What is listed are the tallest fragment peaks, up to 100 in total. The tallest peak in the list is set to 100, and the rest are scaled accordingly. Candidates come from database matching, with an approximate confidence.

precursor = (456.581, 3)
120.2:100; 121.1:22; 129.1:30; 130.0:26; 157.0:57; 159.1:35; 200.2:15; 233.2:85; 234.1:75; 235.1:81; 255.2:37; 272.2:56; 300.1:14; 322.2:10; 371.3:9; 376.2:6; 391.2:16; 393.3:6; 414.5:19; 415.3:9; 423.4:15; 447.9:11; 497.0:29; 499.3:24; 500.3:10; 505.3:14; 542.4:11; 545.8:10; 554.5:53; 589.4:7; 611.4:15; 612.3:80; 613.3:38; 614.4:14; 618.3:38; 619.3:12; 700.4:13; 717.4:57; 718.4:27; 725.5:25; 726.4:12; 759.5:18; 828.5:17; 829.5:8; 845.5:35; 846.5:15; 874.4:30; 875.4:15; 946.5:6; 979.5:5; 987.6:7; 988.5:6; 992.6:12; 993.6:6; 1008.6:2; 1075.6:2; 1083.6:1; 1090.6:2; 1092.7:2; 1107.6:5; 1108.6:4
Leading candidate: FLDFQVLRDSK (prob. 0.99)
PTMs: none
Chemical formula: C63H98N16O18
Monoisotopic mass: 1366.7245 Da
Matched intensity: 42%
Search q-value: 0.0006
Observed mass: 1366.721 Da
Fragment assignments:
F immonium: 120.2
y1-H2O: 129.1
a2: 233.2
b3: 376.2
y7-H2O++: 414.5
y7++ or b7-H2O++: 423.4
y8++: 497.0
y4: 505.3
y9++: 554.5
y5: 618.3
y5 isotope: 619.3
y6-NH3: 700.4
y6: 717.4
y6 isotope: 718.4
y7-NH3: 828.5
y7-NH3 isotope: 829.5
y7: 845.5
y7 isotope: 846.5
y8: 992.6
y8 isotope: 993.6
y9: 1107.6
y9 isotope: 1108.6

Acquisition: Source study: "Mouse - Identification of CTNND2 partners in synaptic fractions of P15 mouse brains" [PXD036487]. The sample was taken from Mus musculus. The digest was prepared with trypsin. Precursors were fragmented using HCD; instrument: Orbitrap Fusion. Low-resolution MS/MS; allow 0.5 m/z on fragment masses.